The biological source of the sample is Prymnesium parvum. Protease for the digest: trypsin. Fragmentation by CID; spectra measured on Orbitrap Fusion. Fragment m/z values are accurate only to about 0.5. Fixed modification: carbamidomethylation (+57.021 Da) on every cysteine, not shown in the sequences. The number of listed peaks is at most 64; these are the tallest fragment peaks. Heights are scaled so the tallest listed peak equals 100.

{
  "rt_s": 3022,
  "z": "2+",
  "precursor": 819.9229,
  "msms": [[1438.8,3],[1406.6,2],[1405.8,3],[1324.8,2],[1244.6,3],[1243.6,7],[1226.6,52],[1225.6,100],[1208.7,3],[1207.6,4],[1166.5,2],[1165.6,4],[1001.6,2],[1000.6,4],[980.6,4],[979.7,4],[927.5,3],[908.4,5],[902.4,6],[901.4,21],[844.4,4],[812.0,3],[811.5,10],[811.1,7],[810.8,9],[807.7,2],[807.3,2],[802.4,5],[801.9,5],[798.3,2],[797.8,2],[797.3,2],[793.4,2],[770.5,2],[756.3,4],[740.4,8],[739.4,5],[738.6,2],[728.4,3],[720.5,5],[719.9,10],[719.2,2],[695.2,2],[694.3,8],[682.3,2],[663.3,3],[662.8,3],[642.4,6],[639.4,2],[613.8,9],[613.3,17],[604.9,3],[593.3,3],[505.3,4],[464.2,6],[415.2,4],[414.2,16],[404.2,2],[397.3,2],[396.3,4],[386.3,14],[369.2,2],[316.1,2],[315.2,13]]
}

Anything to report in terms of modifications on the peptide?
None.

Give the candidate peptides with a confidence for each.
  TVNVPQVGSDHTGLSK (secure)

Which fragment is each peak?
1225.6 -> y12, 1226.6 -> y12+i, 901.4 -> y9, 613.3 -> y12²⁺, 414.2 -> b4, 386.3 -> a4 or y4-H2O, 315.2 -> b3, 719.9 -> y14²⁺, 810.8 -> precursor-H2O²⁺, 740.4 -> y7-NH3, 902.4 -> y9+i, 642.4 -> y6, 720.5 -> b7-H2O, 739.4 -> y7-H2O, 1000.6 -> y10, 505.3 -> y5, 844.4 -> y8, 415.2 -> b4+i, 396.3 -> b4-H2O, 1405.8 -> b14, 1438.8 -> y14, 1001.6 -> y10+i, 1324.8 -> y13, 639.4 -> b6, 404.2 -> y4, 1406.6 -> b14+i

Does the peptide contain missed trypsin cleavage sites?
No site was missed.

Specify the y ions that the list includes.
y4, y5, y6, y8, y9, y10, y12, y13 and y14.

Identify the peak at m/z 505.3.
m/z 505.3 corresponds to y5, i.e. the last 5 residues (TGLSK), charge 1+.